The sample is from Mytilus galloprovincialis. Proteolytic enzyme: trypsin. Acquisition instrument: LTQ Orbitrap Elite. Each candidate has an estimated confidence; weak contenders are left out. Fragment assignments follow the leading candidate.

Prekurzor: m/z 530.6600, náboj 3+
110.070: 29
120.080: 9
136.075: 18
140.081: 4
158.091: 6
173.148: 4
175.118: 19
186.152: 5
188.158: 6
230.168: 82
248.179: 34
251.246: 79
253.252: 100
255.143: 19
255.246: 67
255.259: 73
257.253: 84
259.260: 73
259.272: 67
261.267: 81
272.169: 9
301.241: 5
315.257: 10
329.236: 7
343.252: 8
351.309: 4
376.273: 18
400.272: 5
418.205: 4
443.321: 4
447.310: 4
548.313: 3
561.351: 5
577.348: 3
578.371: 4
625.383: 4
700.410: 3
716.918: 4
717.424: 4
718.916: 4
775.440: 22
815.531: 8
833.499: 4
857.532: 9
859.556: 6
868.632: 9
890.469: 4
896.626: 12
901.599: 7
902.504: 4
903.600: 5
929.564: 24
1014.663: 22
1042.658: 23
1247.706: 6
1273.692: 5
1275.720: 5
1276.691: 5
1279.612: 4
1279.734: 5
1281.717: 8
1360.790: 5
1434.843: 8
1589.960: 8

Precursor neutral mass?
Mass (neutral) 1588.958 Da, computed as (m/z − 1.00728) × 3.

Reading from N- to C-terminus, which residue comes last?
R, that is, arginine.

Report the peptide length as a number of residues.
Its length is 10 residues.

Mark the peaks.
immonium Y 136.075
y1-NH3 158.091
y1 175.118
tag ion 230.168
y2-NH3 255.143
y2 272.169
a1 315.257
b1 343.252
y3-NH3 418.205
y4 548.313
b7^2 578.371
y7 775.440
b3 815.531
y8 890.469
b5 929.564
a6 1014.663
b6 1042.658
y9 1247.706
parent 1589.960

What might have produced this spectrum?
(+229.16)-IK(+229.16)DGGILYPR (0.99)

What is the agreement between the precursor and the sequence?
Calculated m/z: 530.6642; error: -7.8 ppm.

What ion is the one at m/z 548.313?
That's y4 at m/z 548.313, in other words the last 4 residues (LYPR), charge 1+.